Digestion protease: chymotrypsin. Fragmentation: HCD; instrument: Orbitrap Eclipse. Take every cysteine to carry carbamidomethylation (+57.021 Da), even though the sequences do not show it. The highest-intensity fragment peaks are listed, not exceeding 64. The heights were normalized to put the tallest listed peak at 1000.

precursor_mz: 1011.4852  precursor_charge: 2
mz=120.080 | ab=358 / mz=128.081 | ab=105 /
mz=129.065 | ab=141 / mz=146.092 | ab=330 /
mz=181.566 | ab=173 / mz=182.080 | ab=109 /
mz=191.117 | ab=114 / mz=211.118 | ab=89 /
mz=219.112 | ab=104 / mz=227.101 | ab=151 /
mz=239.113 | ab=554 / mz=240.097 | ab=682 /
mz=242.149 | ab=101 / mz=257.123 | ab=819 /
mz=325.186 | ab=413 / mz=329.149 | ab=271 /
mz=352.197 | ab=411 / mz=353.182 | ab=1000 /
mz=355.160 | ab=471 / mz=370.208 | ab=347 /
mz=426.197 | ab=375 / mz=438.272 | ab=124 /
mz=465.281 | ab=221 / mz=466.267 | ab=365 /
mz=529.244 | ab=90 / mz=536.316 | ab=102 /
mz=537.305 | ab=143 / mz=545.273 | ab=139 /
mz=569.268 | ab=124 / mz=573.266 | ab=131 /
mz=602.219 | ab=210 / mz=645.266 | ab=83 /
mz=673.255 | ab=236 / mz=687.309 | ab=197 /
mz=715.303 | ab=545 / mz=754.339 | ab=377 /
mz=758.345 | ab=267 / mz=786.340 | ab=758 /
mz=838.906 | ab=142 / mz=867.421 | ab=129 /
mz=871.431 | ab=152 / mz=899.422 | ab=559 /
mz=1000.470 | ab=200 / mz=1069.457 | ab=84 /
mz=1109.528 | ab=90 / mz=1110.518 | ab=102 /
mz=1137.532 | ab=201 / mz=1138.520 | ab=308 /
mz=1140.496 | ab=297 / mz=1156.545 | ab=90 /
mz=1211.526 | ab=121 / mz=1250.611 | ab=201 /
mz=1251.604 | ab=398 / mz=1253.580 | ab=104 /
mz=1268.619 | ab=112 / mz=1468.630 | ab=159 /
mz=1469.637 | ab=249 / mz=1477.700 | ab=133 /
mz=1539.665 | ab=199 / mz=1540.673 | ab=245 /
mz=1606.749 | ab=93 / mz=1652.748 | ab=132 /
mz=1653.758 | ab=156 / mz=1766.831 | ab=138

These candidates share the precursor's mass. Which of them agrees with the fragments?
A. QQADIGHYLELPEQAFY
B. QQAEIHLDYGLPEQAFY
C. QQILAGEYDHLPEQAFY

Answer C: QQILAGEYDHLPEQAFY. Looking at matched b and y ions, we get 6 for A, 6 for B and 10 for C.

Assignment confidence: near certain
Peak assignments: 120.080 imm(F) | 129.065 int AG | 182.080 y1 | 191.117 int AF-CO | 219.112 int AF | 227.101 int PE | 239.113 b2-H2O | 240.097 b2-NH3 | 242.149 int QI | 257.123 b2 | 329.149 y2 | 352.197 b3-H2O | 353.182 b3-NH3 | 355.160 int PEQ | 370.208 b3 | 426.197 int PEQA | 465.281 b4-H2O | 466.267 b4-NH3 | 536.316 b5-H2O | 537.305 b5-NH3 | 569.268 b10-H2O++ | 573.266 int PEQAF | 754.339 y6 | 867.421 y7 | 1000.470 b9-H2O | 1137.532 b10-H2O | 1138.520 b10-NH3 | 1250.611 b11-H2O | 1251.604 b11-NH3 | 1268.619 b11 | 1468.630 y12 | 1469.637 y12 iso1 | 1477.700 b13-NH3 | 1539.665 y13 | 1540.673 y13 iso1 | 1652.748 y14 | 1653.758 y14 iso1